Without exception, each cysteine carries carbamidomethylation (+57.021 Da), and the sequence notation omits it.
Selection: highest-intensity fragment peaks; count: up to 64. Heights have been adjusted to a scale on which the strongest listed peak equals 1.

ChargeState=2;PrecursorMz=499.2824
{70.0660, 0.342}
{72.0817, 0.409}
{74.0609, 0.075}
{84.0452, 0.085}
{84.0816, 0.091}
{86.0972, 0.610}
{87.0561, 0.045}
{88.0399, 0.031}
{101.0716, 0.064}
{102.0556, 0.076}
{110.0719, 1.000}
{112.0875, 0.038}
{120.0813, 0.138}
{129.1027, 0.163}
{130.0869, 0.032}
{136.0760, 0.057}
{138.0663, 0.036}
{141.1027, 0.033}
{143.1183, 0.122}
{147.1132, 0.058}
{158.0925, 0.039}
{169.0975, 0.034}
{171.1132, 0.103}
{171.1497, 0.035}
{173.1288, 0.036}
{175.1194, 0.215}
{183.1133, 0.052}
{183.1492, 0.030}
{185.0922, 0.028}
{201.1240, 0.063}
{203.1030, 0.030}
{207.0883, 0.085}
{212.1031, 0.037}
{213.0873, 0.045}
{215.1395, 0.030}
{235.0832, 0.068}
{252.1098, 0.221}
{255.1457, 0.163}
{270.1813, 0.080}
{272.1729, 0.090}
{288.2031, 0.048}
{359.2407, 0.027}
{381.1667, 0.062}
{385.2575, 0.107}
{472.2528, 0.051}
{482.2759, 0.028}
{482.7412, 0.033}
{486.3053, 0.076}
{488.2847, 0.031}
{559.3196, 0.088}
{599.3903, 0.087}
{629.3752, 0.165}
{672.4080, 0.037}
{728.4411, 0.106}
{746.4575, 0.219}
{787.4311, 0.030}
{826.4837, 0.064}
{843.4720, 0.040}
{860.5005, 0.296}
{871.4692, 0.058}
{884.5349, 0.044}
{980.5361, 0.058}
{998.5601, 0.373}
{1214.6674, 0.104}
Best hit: HNFLTLPR
Probability correct: 85%
Runners-up: HNFLTIPR 10%
PTMs: none; Molecular formula: C46H72N14O11; Theoretical neutral mass: 996.5505 Da; Error: -0.3 ppm; Matched intensity: 56%; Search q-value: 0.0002
Explained peaks, taking the likeliest candidate: 175.1194: y1; 272.1729: y2; 385.2575: y3; 486.3053: y4; 599.3903: y5; 746.4575: y6; 860.5005: y7; 252.1098: b2; 158.0925: y1-NH3; 255.1457: y2-NH3; 728.4411: y6-H2O; 843.4720: y7-NH3; 235.0832: b2-NH3; 381.1667: b3-H2O; 215.1395: internal-LT; 70.0660: imm P; 74.0609: imm T; 86.0972: imm L/I; 87.0561: imm N; 110.0719: imm H; 112.0875: imm R-NH3; 120.0813: imm F

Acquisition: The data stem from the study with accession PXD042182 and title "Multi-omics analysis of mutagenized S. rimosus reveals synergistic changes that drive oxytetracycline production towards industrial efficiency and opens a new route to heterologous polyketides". Origin (species): Streptomyces rimosus subsp. rimosus. The sample: material: cells. Enzyme: trypsin. Mass spectrometer used: Q Exactive HF. Processing: isotope clusters collapsed and converted to charge 1; other peaks left as measured.